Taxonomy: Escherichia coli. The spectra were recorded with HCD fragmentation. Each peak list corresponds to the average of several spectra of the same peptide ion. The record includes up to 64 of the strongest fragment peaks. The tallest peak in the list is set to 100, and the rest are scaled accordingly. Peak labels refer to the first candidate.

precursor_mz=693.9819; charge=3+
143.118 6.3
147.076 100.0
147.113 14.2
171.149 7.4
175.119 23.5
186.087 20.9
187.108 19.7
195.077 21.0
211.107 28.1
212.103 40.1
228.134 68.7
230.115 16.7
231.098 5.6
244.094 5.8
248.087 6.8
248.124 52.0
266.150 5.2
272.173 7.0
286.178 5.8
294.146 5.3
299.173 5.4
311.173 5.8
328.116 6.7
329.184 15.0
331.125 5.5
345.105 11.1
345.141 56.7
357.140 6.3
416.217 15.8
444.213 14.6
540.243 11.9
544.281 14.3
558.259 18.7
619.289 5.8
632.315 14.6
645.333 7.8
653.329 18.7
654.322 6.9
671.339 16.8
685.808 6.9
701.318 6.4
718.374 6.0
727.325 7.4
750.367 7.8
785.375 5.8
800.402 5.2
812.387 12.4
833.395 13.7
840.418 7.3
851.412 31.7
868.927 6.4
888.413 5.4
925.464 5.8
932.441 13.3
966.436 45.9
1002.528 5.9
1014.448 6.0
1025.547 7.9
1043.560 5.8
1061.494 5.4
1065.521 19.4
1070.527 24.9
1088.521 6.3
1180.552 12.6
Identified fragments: 147.076 = y1 | 248.124 = y2 | 750.367 = y7 | 851.412 = y8 | 966.436 = y9 | 1065.521 = y10 | 1180.552 = y11 | 228.134 = b2 | 329.184 = b3 | 558.259 = b6 | 671.339 = b7 | 785.375 = b8 | 230.115 = y2-H2O | 231.098 = y2-NH3 | 833.395 = y8-H2O | 211.107 = b2-NH3 | 311.173 = b3-H2O | 540.243 = b6-H2O | 653.329 = b7-H2O | 654.322 = b7-NH3 | 331.125 = internal-TGDG | 345.105 = internal-NN[+0.9840]D
Peptide matches:
1) VQTGDGINN[+0.9840]DVDTKTDGTTQ [80%]
2) VQTGDGIN[+0.9840]NDVDTKTDGTTQ [20%]
The fragments leave the site open.
Protein: Uncharacterized protein YbgS (ybgS, P0AAV6)
Taxon: Escherichia coli